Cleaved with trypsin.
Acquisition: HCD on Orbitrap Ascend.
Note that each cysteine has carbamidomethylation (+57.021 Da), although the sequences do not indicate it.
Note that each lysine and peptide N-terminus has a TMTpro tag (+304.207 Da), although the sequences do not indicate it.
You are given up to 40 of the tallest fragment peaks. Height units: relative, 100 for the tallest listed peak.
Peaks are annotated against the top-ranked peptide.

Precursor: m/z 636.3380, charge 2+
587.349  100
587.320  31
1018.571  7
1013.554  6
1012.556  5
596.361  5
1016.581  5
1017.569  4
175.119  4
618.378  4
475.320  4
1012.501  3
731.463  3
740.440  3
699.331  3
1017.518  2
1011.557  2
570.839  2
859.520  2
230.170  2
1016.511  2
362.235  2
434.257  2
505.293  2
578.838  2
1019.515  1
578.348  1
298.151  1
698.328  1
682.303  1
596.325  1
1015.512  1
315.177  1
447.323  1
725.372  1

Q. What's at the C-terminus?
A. Arginine [R].

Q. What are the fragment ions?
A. y(1) +R (175.119) | b(1) +E (434.257) | b(2) +A (505.293) | b(3) +L (618.378) | b(4) +L (731.463) | b(5) +Q (859.520) | y(3)-H3PO4 (315.177) | y(7)-H3PO4 (740.440) | precursor-H3PO4++ (587.349)

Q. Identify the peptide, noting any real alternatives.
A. EALLQAS(+79.97)R (99%)

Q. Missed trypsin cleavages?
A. None.

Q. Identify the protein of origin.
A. Moesin (MSN, P26038), residues 401 to 408.